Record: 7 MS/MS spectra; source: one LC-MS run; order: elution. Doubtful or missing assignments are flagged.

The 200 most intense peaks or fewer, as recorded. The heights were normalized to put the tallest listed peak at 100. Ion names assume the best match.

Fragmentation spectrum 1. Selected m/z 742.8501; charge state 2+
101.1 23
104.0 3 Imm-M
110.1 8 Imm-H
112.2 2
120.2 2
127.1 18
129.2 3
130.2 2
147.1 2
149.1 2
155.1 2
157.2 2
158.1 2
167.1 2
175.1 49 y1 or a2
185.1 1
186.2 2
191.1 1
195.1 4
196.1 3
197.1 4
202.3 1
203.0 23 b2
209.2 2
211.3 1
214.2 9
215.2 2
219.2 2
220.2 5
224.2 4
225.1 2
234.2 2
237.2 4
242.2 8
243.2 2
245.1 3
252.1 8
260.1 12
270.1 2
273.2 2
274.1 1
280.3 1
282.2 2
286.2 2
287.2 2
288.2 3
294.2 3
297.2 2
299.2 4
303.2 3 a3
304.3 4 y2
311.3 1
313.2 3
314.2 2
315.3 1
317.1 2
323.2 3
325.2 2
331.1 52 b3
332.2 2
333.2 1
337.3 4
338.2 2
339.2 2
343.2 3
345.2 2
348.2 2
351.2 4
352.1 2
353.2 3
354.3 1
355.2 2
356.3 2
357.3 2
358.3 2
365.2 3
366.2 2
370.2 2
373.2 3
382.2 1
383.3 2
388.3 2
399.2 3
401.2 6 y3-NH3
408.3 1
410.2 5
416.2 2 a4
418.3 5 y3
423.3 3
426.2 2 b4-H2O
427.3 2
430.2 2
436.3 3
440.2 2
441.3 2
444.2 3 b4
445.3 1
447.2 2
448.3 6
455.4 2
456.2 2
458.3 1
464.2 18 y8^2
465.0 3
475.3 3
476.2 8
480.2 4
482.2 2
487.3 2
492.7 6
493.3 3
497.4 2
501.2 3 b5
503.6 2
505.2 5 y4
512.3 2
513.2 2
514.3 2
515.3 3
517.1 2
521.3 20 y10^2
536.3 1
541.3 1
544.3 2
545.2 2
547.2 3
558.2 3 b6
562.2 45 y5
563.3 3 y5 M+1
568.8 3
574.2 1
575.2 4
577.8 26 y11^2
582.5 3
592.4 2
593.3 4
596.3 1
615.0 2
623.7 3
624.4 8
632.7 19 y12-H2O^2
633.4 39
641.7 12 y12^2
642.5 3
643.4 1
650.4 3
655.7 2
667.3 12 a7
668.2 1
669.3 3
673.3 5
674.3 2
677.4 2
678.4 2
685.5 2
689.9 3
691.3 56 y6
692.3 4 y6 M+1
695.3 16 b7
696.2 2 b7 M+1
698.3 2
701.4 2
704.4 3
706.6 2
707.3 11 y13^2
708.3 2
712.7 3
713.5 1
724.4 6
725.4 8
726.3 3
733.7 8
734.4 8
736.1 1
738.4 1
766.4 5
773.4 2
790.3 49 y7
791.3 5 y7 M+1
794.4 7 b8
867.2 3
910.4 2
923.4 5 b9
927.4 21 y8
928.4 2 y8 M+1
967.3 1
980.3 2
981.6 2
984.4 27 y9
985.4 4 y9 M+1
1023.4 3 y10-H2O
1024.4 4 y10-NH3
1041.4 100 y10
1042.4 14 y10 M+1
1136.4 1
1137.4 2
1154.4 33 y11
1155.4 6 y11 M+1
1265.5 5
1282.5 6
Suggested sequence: AMQLGGHVEGSNER
Probability: 99%
Modified residues: none; Calculated monoisotopic mass: 1483.6838 Da; Observed mass: 1483.686 Da; Order taken from the database: E13-R14

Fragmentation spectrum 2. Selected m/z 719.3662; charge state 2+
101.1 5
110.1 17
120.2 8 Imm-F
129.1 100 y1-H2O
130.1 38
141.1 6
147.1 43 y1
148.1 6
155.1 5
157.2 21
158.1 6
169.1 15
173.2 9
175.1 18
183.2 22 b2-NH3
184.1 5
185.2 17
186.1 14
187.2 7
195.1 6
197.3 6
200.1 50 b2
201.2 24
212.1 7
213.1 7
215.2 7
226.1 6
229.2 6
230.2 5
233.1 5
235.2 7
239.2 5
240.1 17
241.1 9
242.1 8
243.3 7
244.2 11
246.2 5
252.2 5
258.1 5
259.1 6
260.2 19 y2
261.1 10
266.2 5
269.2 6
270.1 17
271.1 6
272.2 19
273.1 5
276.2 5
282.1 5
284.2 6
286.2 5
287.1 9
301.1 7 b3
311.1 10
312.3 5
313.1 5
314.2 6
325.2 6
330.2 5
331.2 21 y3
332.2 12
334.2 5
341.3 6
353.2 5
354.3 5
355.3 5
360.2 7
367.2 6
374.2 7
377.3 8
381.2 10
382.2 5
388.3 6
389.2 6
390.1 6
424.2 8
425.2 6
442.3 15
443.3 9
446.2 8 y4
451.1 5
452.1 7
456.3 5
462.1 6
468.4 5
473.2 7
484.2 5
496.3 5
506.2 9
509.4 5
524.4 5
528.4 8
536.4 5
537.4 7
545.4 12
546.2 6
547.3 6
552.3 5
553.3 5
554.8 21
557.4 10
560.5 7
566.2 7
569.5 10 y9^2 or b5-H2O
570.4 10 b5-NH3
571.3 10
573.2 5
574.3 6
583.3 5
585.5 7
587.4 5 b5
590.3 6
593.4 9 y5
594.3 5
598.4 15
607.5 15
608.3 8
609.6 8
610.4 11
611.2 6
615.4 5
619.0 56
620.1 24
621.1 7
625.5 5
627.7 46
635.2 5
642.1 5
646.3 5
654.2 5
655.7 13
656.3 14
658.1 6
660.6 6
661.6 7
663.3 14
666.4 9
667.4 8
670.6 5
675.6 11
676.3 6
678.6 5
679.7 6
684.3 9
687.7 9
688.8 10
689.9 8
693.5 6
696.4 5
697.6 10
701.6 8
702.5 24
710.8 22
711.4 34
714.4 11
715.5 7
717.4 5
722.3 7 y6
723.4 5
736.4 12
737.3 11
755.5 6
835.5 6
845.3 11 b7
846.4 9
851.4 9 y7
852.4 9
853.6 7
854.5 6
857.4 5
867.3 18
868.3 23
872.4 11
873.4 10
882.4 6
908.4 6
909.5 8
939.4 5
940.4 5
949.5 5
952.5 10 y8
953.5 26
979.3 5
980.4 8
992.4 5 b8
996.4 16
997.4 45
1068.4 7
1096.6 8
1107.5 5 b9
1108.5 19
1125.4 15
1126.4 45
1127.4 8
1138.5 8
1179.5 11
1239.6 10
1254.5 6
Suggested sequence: AQTK[Carbamidomethyl]TEEFDAIK
Probability: 75%
Observed mass: 1436.718 Da

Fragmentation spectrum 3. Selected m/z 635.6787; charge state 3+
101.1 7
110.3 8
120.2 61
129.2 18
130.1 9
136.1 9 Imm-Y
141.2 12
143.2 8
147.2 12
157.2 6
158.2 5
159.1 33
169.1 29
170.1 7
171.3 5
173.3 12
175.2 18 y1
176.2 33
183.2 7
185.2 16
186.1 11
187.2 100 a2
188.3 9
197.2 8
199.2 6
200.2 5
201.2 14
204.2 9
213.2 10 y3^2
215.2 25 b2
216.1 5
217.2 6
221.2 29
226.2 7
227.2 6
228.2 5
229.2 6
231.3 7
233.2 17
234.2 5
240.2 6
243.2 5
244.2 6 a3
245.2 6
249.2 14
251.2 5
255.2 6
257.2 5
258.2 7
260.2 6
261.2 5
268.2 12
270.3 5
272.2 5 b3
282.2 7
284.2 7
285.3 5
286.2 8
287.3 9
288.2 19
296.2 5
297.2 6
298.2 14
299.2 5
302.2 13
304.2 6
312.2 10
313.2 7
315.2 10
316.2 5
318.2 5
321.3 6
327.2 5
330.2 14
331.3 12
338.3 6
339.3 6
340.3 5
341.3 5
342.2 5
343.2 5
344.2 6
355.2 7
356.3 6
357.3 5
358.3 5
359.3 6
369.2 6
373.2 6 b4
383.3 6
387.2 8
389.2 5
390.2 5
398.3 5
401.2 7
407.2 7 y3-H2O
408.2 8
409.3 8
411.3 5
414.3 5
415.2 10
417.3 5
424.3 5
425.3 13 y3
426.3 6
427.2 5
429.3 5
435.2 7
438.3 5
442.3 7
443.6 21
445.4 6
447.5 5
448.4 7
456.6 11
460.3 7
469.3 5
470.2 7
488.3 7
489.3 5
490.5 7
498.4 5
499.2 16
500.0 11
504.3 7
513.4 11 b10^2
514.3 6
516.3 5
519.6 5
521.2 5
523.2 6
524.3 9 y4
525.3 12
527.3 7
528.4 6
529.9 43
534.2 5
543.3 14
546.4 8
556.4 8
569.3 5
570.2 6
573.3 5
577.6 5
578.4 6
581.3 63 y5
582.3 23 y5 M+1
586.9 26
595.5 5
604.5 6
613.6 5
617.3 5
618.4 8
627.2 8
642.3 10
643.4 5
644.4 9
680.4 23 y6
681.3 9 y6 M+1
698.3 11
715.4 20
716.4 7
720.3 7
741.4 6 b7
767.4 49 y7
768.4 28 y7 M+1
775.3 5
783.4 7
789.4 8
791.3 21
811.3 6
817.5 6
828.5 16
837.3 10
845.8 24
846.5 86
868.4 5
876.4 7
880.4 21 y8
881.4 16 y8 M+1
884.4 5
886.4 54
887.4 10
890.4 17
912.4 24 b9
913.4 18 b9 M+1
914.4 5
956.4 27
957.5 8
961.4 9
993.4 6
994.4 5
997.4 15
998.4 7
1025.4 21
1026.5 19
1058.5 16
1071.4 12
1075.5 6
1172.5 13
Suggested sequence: TIGTRPDNGLLSVGVSYR
Probability: 99%
Modified residues: none; Calculated monoisotopic mass: 1904.0116 Da; Observed mass: 1904.014 Da; Order taken from the database: T1-I2, R5-D7, N8-G9, S16-Y17

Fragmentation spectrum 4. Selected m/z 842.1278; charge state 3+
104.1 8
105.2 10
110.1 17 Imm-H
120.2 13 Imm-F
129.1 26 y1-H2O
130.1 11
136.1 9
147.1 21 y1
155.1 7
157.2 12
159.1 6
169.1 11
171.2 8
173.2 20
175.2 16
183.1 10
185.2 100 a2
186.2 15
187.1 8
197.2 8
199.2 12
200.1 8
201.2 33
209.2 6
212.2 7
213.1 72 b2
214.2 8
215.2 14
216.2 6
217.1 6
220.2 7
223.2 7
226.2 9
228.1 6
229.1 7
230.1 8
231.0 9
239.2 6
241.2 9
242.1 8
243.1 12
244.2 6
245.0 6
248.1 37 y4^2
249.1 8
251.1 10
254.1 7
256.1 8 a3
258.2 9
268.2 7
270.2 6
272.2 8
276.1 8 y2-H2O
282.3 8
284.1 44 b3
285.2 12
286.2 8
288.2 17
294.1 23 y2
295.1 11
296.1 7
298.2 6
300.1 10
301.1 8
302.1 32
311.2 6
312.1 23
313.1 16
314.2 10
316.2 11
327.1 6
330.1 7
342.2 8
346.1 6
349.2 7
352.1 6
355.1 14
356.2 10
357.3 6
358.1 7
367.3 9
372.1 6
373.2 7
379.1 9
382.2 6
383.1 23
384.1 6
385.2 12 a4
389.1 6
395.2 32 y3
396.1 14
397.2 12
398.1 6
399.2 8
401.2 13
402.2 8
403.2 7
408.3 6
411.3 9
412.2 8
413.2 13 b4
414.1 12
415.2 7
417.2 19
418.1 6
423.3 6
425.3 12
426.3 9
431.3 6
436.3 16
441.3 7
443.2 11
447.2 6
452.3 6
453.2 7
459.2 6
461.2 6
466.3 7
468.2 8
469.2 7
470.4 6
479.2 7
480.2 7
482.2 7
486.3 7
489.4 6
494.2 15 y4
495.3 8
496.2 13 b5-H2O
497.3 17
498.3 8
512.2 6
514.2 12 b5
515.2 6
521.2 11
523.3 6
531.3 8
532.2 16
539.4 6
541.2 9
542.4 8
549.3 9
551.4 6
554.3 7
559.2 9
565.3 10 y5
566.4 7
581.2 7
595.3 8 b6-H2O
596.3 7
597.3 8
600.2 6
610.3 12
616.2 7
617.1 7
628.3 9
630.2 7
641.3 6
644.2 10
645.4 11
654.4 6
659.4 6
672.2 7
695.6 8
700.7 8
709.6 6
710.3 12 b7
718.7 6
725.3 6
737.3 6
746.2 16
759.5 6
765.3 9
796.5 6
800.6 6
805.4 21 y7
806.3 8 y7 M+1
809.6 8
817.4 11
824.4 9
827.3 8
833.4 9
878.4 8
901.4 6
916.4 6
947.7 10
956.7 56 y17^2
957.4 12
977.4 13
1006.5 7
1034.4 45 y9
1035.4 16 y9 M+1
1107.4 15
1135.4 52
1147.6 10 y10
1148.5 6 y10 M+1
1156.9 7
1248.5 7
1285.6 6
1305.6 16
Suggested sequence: VIAETVPSQTTLHLTQPE[Methyl]AVTFK
Probability: 85%
Modified residues: methylation on E18; Calculated monoisotopic mass: 2523.3585 Da; Observed mass: 2523.362 Da; Order taken from the database: V1-I2, S8-H13, T15-Q16, P17-E18

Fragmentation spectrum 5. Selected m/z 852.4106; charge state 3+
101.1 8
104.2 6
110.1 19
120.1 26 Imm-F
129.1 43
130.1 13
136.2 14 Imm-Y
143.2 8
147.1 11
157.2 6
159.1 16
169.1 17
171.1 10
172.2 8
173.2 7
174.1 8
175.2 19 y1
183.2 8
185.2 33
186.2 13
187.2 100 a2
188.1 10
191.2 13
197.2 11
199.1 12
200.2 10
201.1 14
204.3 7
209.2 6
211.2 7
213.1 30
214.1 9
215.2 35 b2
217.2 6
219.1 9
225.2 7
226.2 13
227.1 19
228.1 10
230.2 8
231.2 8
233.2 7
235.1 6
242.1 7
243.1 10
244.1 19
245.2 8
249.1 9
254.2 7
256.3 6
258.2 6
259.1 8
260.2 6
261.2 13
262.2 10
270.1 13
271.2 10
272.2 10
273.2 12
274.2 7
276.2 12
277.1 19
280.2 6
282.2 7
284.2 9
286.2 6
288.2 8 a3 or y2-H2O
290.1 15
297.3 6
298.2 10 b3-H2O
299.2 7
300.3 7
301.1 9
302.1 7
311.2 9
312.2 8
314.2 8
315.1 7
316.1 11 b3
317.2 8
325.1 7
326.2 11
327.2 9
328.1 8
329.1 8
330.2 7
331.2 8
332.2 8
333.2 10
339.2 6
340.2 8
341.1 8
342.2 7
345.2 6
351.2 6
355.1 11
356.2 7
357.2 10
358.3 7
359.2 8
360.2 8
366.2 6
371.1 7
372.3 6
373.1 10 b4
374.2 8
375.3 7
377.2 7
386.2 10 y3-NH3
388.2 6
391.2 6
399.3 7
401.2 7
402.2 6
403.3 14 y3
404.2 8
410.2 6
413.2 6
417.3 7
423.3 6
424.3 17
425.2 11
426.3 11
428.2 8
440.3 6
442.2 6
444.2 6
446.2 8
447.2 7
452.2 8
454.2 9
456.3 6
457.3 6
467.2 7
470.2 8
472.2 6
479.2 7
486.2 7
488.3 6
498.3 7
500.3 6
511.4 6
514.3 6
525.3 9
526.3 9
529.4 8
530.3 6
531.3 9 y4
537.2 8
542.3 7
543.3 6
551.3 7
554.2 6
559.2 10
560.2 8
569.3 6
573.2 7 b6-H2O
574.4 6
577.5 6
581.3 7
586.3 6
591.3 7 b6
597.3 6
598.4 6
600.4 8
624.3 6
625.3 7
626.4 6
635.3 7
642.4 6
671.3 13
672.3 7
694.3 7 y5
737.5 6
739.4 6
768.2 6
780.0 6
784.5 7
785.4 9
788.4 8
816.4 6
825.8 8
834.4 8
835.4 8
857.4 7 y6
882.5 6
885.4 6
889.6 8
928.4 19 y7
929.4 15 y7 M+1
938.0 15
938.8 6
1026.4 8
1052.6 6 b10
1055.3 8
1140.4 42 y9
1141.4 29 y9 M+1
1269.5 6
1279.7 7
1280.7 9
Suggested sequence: TLTGMSSINFSFKPDAYYQPMR at M+1
Probability: 90%
Modified residues: none; Calculated monoisotopic mass: 2553.2032 Da; Observed mass: 2554.210 Da (M+1 peak); Order taken from the database: T1-L2, M5-S6, S7-F10, S11-K13, P14-D15, P20-M21

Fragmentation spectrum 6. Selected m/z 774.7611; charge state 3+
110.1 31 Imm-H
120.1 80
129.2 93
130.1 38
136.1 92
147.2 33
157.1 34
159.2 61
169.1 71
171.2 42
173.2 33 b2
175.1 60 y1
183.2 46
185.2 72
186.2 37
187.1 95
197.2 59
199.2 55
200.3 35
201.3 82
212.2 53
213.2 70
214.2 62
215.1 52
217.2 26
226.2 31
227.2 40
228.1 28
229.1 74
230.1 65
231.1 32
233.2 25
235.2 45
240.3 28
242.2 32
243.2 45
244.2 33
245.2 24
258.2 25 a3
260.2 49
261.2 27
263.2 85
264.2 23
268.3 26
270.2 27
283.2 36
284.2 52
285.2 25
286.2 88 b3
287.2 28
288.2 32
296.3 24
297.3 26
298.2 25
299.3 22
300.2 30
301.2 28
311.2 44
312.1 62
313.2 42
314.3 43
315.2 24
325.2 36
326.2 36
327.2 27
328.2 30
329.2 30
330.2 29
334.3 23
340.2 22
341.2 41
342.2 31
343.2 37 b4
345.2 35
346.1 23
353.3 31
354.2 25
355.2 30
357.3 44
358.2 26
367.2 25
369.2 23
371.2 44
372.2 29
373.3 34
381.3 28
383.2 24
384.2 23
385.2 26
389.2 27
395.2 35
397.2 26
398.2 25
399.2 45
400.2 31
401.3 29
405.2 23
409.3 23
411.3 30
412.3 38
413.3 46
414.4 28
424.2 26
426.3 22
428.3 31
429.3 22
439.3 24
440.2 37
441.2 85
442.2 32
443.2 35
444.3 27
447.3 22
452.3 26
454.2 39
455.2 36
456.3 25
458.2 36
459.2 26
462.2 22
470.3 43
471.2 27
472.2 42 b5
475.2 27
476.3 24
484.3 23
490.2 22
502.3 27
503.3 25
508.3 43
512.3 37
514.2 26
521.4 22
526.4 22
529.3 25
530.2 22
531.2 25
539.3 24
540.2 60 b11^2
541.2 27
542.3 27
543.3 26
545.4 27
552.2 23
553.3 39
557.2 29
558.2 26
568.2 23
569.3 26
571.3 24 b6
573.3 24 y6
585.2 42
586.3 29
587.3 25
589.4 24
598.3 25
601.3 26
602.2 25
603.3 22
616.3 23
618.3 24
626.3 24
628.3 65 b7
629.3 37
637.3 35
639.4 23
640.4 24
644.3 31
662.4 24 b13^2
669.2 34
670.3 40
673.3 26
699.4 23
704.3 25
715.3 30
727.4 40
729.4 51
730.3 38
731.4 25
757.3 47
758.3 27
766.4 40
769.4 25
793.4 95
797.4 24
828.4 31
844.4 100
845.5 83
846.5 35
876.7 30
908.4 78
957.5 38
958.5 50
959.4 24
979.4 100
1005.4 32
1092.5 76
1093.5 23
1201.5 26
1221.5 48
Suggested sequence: ATLGEVGNAEHMLRVLGKAGAAR at M+1
Probability: 25%
Could also be: SVVLAQPMPDVEVLNGGLEILK at M+1 (prob. 25%)
Observed mass: 2321.261 Da (M+1 peak)

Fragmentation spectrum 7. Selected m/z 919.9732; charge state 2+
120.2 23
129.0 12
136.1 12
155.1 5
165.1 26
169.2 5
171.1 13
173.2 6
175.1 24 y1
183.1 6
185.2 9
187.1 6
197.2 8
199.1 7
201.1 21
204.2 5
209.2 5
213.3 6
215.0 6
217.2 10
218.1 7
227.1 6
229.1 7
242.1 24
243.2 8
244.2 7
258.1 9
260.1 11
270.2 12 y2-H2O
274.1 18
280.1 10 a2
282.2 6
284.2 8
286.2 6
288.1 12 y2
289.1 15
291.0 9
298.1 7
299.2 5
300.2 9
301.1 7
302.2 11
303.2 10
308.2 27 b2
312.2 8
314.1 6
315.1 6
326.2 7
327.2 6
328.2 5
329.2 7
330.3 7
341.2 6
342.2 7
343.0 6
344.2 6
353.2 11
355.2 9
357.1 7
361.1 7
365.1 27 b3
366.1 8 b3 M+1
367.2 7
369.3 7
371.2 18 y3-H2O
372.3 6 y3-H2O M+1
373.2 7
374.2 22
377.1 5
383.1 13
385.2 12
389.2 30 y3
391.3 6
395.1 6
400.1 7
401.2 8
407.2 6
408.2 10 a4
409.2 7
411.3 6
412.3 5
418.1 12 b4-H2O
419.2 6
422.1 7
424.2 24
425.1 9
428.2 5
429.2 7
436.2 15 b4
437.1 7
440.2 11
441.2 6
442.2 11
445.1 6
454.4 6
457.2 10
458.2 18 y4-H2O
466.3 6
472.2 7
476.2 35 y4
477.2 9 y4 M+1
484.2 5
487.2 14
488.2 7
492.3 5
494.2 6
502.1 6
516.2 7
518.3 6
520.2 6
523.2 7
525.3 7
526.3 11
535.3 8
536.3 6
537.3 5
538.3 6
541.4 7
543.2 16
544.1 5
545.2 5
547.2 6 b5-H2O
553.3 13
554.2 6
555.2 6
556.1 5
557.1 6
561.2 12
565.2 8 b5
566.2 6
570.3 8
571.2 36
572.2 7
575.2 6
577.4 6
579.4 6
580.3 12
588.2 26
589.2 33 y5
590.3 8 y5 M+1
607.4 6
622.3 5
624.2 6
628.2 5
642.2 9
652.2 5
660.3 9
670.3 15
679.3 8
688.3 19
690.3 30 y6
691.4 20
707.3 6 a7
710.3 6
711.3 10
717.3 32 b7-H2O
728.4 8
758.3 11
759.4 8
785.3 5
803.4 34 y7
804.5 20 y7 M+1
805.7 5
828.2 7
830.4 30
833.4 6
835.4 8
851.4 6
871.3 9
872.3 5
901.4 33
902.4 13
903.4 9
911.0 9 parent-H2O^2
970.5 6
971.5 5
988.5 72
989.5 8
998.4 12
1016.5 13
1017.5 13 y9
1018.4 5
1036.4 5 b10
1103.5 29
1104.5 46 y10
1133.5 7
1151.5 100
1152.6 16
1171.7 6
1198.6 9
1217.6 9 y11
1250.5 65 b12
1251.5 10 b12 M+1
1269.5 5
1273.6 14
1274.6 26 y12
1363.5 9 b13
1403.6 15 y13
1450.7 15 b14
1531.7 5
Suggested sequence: FC[Carbamidomethyl]GAEGLSN[Deamidated]VITLSTLR
Probability: 95%
Modified residues: carbamidomethylation on C2 and deamidation on N9; Calculated monoisotopic mass: 1837.9244 Da; Observed mass: 1837.932 Da; Order taken from the database: F1-C2, N9-V10

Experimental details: Sample source (organism): Salmonella phage SPN3US. Recorded for this sample: material: cells; medium: M9CA medium with glucose. The enzyme used for digestion was trypsin. The instrument in this experiment was Orbitrap Fusion Lumos. Fragment tolerance: 0.5 m/z.